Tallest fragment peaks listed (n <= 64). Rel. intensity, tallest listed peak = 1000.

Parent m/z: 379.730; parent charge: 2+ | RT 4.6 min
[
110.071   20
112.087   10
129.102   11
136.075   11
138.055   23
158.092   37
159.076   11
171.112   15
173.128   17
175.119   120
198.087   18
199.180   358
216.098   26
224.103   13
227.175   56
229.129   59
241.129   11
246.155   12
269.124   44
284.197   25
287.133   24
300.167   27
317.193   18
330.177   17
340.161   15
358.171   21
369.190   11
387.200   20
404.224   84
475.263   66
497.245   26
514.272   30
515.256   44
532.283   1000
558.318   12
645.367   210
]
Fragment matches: 112.09: imm(R-NH3), 158.09: y(1)-NH3, 159.08: internal-AS, 171.11: internal-LG, 175.12: y(1), 198.09: internal-GAS-H2O, 199.18: a(2), 216.10: internal-GAS, 227.18: b(2), 229.13: y(2)-NH3, 246.16: y(2), 284.20: b(3), 287.13: internal-GASA, 300.17: y(3)-NH3, 317.19: y(3), 387.20: y(4)-NH3, 404.22: y(4), 475.26: y(5), 514.27: y(6)-H2O, 515.26: y(6)-NH3, 532.28: y(6), 645.37: y(7)
ID: LLGASAAR
Reliability: 99%
PTMs: none | Monoisotopic mass: 757.4446 Da | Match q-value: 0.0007

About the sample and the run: Experimental condition: material: cells. Digested with trypsin. Acquired on Orbitrap Fusion Lumos.